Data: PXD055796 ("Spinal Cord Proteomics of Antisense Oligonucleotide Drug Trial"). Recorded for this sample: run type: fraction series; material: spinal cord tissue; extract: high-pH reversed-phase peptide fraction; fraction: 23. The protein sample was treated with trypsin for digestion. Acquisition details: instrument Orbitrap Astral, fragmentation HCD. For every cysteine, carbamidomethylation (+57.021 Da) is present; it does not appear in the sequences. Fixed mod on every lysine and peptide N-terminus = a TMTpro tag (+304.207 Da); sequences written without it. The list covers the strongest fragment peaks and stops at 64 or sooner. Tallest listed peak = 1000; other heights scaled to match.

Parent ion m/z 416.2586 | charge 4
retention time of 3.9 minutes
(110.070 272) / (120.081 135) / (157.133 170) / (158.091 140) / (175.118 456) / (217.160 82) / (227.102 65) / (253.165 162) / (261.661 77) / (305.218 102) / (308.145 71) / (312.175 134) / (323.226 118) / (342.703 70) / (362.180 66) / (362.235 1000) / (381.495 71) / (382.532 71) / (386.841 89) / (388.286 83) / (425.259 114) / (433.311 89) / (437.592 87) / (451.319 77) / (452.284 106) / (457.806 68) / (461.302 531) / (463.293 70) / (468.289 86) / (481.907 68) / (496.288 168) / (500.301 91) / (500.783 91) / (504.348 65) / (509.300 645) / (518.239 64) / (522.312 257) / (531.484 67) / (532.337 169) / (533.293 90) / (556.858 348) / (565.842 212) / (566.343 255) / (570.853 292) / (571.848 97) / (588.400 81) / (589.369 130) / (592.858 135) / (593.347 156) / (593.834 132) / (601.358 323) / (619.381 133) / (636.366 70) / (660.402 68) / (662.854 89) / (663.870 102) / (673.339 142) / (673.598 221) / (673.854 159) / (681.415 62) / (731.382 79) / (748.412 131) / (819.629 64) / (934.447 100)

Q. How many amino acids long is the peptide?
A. It contains 12 residues.

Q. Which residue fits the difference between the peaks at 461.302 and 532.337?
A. That is a gap of 71.035, so it matches alanine (A) (residue mass 71.037).

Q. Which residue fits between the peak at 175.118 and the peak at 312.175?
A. The spacing comes out at 137.057. That corresponds to histidine (H), residue mass 137.059.

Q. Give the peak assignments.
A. {"y1+ +R": 175.118, "y2+ +H": 312.175, "y3+ +L": 425.259, "y4+ +P": 522.312, "y4++": 261.661, "y6+ +PE": 748.412, "y8++ +LR": 509.300, "y9++ +L": 565.842, "y10++ +A": 601.358, "b1+ +G": 362.235, "b2+ +V": 461.302, "b3+ +A": 532.337, "b6++ +LLR": 457.806, "b8++ +PE": 570.853, "b9++ +P": 619.381, "y1-NH3+": 158.091, "y6-NH3+": 731.382, "y8-H2O++": 500.301, "y8-NH3++": 500.783, "a2+": 433.311, "a3+": 504.348, "PE internal": 227.102, "LRPE internal": 496.288, "imm(H)": 110.070, "y9++ isotope": 566.343}

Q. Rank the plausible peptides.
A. GVALLRPEPLHR, probability 99%